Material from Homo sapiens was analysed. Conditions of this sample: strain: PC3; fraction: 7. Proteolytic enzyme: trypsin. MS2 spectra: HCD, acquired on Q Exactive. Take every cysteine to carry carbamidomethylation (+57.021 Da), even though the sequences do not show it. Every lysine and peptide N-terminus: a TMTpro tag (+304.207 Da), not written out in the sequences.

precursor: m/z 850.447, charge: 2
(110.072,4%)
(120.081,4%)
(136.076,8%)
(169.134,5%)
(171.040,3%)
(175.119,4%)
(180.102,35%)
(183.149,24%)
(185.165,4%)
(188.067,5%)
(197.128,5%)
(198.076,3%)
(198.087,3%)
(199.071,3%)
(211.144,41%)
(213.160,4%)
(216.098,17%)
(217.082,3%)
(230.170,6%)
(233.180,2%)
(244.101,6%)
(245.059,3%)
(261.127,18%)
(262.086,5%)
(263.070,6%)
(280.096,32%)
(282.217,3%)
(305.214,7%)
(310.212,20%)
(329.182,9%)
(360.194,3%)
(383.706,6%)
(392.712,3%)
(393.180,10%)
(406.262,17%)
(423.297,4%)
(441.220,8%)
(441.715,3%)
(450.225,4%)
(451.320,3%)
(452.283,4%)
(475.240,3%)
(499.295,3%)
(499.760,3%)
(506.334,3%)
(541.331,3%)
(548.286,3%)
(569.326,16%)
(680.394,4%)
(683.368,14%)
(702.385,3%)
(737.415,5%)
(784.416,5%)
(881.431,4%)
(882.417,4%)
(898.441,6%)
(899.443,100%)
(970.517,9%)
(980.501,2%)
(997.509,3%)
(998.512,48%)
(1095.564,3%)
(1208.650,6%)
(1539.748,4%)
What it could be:
1. TYNTDVPLVLM[Oxidation]N (almost certain)
Modifications: oxidation on M11; Calculated mass: 1698.8823 Da; Intensity explained: 76%; Backbone bonds with an ion: 10 of 11; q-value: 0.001; Organism: Homo sapiens; Neutral mass: 1698.879 Da; Stretches of unproven order: M11-N12
Ion assignments:
(110.072,4%) [unknown]
(120.081,4%) [unknown]
(136.076,8%) [immonium Y]
(169.134,5%) [internal VP-CO]
(171.040,3%) [unknown]
(175.119,4%) [unknown]
(180.102,35%) [unknown]
(183.149,24%) [internal PL-CO]
(185.165,4%) [internal LV-CO]
(188.067,5%) [unknown]
(197.128,5%) [internal VP]
(198.076,3%) [unknown]
(198.087,3%) [unknown]
(199.071,3%) [internal TD-H2O]
(211.144,41%) [internal PL]
(213.160,4%) [internal LV]
(216.098,17%) [y2-CH4SO]
(217.082,3%) [internal TD]
(230.170,6%) [unknown]
(233.180,2%) [unknown]
(244.101,6%) [unknown]
(245.059,3%) [unknown]
(261.127,18%) [internal LM[Oxidation]]
(262.086,5%) [y2-H2O]
(263.070,6%) [y2-NH3]
(280.096,32%) [y2]
(282.217,3%) [unknown]
(305.214,7%) [tag ion]
(310.212,20%) [internal VPL]
(329.182,9%) [y3-CH4SO]
(360.194,3%) [internal VLM[Oxidation]]
(383.706,6%) [unknown]
(392.712,3%) [unknown]
(393.180,10%) [y3]
(406.262,17%) [b1]
(423.297,4%) [internal PLVL]
(441.220,8%) [unknown]
(441.715,3%) [unknown]
(450.225,4%) [unknown]
(451.320,3%) [unknown]
(452.283,4%) [unknown]
(475.240,3%) [unknown]
(499.295,3%) [unknown]
(499.760,3%) [unknown]
(506.334,3%) [unknown]
(541.331,3%) [a2]
(548.286,3%) [unknown]
(569.326,16%) [b2]
(680.394,4%) [unknown]
(683.368,14%) [b3]
(702.385,3%) [y6]
(737.415,5%) [unknown]
(784.416,5%) [b4]
(881.431,4%) [b5-H2O]
(882.417,4%) [b5-NH3]
(898.441,6%) [unknown]
(899.443,100%) [b5]
(970.517,9%) [a6]
(980.501,2%) [b6-H2O]
(997.509,3%) [unknown]
(998.512,48%) [b6]
(1095.564,3%) [b7]
(1208.650,6%) [b8]
(1539.748,4%) [unknown]